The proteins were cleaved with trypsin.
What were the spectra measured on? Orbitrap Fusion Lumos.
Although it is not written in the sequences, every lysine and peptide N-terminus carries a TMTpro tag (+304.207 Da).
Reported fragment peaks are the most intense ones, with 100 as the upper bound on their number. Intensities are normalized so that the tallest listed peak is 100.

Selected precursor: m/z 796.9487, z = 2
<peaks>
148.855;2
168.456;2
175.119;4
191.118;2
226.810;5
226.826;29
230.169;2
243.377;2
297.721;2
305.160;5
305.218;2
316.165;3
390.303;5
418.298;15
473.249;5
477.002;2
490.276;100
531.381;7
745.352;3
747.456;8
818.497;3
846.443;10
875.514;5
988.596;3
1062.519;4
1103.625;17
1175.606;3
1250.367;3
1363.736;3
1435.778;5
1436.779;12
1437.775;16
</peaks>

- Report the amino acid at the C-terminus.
  It is arginine (R).

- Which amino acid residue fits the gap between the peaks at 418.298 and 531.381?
  The match is leucine or isoleucine (L/I): gap 113.083, residue mass 113.084.

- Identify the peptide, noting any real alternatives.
  LITDAGIDPAFR - 99%

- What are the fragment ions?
  y1	175.119
y4	490.276
y8	846.443
y10	1062.519
y11	1175.606
b1	418.298
b2	531.381
b4	747.456
b5	818.497
b6	875.514
b7	988.596
b8	1103.625
y2-NH3	305.160
y4-NH3	473.249
a1	390.303
int. PAF	316.165

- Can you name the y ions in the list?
  y1, y4, y8, y10 and y11.

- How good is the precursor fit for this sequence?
  The expected m/z is 796.9520, making the error -4.1 ppm.